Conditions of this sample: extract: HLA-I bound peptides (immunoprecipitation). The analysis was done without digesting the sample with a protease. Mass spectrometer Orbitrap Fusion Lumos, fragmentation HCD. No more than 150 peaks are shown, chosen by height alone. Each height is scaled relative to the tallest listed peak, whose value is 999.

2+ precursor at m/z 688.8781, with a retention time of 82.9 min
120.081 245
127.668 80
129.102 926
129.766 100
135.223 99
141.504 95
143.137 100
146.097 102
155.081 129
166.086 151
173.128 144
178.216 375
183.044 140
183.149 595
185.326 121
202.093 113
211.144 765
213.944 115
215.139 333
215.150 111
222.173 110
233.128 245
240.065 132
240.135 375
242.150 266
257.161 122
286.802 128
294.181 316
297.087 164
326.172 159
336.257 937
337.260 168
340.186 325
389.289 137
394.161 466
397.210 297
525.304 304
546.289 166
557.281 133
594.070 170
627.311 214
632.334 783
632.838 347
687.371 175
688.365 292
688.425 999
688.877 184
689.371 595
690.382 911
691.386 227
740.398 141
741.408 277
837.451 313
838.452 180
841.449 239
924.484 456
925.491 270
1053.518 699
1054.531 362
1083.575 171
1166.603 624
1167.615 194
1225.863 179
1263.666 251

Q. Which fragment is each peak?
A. y1 (166.086), y2 (294.181), y7 (837.451), y8 (924.484), y9 (1053.518), y10 (1166.603), y11 (1263.666), y11²⁺ (632.334), b2 (211.144), b8 (841.449), b10 (1083.575), a2 (183.149), parent²⁺ (688.877), int PLE (340.186), int PGIE (397.210), int PGIEK (525.304), imm. F (120.081), y11²⁺ M+1 (632.838), y7 M+1 (838.452), y8 M+1 (925.491), y9 M+1 (1054.531), y10 M+1 (1167.615)

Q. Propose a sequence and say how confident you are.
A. LPLESFPGIEKF, probability 98%